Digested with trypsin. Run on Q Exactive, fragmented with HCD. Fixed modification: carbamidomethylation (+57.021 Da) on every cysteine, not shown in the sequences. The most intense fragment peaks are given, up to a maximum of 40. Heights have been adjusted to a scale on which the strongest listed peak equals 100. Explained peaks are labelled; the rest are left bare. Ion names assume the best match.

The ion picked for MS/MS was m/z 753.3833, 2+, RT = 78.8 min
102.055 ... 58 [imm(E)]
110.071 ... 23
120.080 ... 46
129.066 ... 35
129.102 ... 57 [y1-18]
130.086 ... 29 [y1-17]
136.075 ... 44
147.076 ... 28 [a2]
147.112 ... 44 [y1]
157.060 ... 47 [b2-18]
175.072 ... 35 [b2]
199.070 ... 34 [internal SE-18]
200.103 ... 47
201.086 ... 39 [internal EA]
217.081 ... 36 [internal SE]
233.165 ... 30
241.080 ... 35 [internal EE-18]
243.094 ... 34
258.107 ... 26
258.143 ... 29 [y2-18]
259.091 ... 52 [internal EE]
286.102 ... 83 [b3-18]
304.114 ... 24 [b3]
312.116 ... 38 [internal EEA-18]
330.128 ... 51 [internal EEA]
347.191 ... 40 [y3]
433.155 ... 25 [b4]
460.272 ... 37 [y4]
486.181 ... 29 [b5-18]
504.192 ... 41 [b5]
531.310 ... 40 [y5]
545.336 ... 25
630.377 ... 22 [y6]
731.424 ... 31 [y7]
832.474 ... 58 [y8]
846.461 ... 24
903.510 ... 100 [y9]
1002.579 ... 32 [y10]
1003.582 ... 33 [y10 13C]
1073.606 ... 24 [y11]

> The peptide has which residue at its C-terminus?
Lysine, i.e. K.

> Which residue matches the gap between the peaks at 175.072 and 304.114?
Spacing 129.042 -> glutamate (E), residue mass 129.043.

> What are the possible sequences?
SSEEAVATTVALAEK
Certainty: secure, 99%

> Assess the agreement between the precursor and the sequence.
Compared with the calculated m/z (753.3883), the error amounts to -6.7 ppm.

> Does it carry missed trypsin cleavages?
Missed cleavages: none.

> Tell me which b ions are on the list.
b2, b3, b4 and b5.